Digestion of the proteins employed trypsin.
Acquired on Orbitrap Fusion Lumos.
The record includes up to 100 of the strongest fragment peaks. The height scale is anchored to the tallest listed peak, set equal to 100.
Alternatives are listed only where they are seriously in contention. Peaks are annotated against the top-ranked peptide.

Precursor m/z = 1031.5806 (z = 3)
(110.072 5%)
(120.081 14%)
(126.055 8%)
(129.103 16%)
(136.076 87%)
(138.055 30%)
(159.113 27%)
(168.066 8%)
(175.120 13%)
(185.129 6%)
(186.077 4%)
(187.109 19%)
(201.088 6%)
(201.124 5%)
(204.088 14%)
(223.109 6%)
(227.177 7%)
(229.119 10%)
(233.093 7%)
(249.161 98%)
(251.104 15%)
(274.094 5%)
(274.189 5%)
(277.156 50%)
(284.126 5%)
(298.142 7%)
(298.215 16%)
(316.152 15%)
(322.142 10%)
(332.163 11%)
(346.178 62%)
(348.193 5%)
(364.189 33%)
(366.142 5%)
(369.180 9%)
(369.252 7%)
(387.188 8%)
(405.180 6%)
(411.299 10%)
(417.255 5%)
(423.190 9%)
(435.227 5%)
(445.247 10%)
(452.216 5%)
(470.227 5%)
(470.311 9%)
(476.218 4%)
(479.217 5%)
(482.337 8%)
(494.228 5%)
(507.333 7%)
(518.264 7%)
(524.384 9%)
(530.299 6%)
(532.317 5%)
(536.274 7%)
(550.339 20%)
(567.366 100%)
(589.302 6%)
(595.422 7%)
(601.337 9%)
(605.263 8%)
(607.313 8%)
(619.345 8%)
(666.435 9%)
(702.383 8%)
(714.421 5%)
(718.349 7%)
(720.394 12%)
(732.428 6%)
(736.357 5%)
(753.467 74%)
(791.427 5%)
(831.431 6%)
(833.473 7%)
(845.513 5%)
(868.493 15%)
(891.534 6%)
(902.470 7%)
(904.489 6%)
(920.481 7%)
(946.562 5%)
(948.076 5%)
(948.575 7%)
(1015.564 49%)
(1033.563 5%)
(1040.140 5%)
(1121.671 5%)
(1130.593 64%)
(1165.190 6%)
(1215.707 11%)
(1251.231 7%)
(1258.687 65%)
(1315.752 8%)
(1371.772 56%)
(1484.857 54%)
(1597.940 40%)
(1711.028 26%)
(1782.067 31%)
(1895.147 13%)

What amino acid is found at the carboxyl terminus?
R (arginine).

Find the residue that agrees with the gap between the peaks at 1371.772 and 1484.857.
The two peaks differ by 113.085; this matches leucine or isoleucine (L/I), residue mass 113.084.

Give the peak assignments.
175.12 [y1 +R], 274.19 [y2 +V], 470.31 [y4 +PV], 567.37 [y5 +P], 666.44 [y6 +V], 753.47 [y7 +S], 868.49 [y8 +D], 1015.56 [y9 +F], 1130.59 [y10 +D], 1258.69 [y11 +K], 1371.77 [y12 +L], 1484.86 [y13 +L], 1597.94 [y14 +L], 1711.03 [y15 +L], 1782.07 [y16 +A], 891.53 [y16^2], 1895.15 [y17 +L], 948.08 [y17^2], 1040.14 [y19^2 +AL], 1121.67 [y20^2 +Y], 1165.19 [y21^2 +S], 1215.71 [y22^2 +T], 1251.23 [y23^2 +A], 1315.75 [y24^2 +E], 277.16 [b2 +LY], 364.19 [b3 +S], 550.34 [y5-NH3], 346.18 [b3-H2O], 445.25 [b4-H2O], 249.16 [a2], 159.11 [int SV-CO], 185.13 [int AL], 187.11 [int SV], 201.09 [int EA], 201.12 [int VE-CO], 223.11 [int YS-CO], 227.18 [int LL], 229.12 [int VE], 233.09 [int YS-H2O], 251.10 [int YS], 298.14 [int SVE-H2O], 298.22 [int ALL], 316.15 [int SVE], 322.14 [int SYA], 348.19 [int YAL], 369.25 [int ALLA], 387.19 [int SVEA], 411.30 [int LLAL], 423.19 [int ATSY], 435.23 [int SYAL], 479.22 [int YSVE], 120.08 [immonium F], 136.08 [immonium Y], 948.58 [y17^2 M+1]

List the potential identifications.
#1 LYSVEATSYALLALLLLKDFDSVPPVVR [99%]

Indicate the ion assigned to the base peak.
You are looking at y5 at m/z 567.366, which corresponds to the last 5 residues (PPVVR), charge 1+.

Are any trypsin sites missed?
It contains 1, located after K18.

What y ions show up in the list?
y1, y2, y4, y5, y6, y7, y8, y9, y10, y11, y12, y13, y14, y15, y16, y17, y19, y20, y21, y22, y23 and y24.